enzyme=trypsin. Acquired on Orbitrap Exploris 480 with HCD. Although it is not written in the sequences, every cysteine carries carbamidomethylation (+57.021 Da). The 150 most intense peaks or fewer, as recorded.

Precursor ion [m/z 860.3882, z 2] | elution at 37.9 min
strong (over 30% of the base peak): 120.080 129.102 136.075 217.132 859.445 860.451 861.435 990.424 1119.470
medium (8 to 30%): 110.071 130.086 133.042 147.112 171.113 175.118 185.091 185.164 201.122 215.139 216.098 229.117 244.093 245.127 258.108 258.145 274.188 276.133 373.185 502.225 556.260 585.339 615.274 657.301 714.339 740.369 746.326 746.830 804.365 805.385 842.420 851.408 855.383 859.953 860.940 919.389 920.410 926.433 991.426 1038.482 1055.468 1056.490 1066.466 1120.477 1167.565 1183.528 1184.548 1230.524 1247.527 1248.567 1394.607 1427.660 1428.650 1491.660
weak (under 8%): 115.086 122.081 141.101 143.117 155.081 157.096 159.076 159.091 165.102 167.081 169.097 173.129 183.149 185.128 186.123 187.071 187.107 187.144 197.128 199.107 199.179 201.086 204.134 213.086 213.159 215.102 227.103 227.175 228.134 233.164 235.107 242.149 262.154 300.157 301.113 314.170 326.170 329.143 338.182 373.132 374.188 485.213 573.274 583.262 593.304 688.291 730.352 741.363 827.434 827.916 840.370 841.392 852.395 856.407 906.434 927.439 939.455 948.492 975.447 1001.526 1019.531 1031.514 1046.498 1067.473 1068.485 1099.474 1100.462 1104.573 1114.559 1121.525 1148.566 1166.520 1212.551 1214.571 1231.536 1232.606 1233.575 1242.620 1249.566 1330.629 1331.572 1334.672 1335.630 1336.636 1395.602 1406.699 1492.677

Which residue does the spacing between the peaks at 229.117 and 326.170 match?
The peaks are 97.053 apart, matching proline (P) with residue mass 97.053.

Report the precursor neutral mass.
Multiplying (m/z − 1.00728) by 2 gives a neutral mass of 1718.762 Da.

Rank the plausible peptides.
1. VEPFQEADFTAM(+15.99)YR	confident

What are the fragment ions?
imm. F 120.080, imm. Y 136.075, y(1) 175.118, a(2) 201.122, b(2) 229.117, b(3) 326.170, int QEA 329.143, y(2) 338.182, int PFQ 373.185, int PFQ M+1 374.188, y(3) 485.213, int EPFQ 502.225, y(4) 556.260, y(5)-CH4SO 593.304, y(10)-H2O 2+ 615.274, y(5) 657.301, int PFQEAD 688.291, b(6) 730.352, y(6)-CH4SO 740.369, y(12) 2+ 746.326, y(12) 2+ M+1 746.830, y(6) 804.365, y(7) 919.389, y(8)-CH4SO 926.433, y(8)-CH4SO M+1 927.439, y(8) 990.424, y(8) M+1 991.426, y(9)-CH4SO 1055.468, y(9) 1119.470, y(9) M+1 1120.477, y(10)-CH4SO 1183.528, y(10)-NH3 1230.524, y(10)-NH3 M+1 1231.536, y(10) 1247.527, y(11) 1394.607, y(11) M+1 1395.602, y(12)-CH4SO 1427.660, y(12) 1491.660

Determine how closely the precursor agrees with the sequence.
The calculated m/z comes out at 860.3878, for an error of +0.5 ppm.

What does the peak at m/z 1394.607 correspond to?
m/z 1394.607 is labelled y(11), which refers to the last 11 residues (FQEADFTAMYR), charge 1+.

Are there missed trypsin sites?
No missed sites.